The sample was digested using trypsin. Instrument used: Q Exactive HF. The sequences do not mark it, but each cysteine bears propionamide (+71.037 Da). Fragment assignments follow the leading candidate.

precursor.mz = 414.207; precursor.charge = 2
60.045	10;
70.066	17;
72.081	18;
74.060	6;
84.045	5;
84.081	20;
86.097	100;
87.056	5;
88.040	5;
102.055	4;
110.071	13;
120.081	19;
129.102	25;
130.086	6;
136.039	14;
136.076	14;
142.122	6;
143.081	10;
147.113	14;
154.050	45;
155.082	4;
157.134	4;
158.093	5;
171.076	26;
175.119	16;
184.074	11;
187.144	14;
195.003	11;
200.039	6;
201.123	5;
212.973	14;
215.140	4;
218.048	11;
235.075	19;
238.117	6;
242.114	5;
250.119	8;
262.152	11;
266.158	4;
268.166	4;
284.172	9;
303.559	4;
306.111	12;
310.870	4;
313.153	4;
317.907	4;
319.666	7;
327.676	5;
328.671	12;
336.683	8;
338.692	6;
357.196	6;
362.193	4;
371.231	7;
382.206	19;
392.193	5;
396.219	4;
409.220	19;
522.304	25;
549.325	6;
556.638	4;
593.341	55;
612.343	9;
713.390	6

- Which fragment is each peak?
  175.12 [y1 +R] | 262.15 [y2 +S] | 409.22 [y3 +F] | 522.30 [y4 +L] | 593.34 [y5 +A] | 235.08 [b2 +SM(+15.99)] | 306.11 [b3 +A] | 158.09 [y1-NH3] | 392.19 [y3-NH3] | 171.08 [b2-CH4SO] | 242.11 [b3-CH4SO] | 60.05 [a1] | 382.21 [precursor-CH4SO++] | 86.10 [immonium L/I] | 120.08 [immonium F]

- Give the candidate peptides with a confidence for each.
  1. SM(+15.99)ALFSR	almost certain

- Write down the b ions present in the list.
  b2 and b3.

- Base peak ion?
  That's immonium L/I at m/z 86.097, in other words the immonium ion of leucine or isoleucine.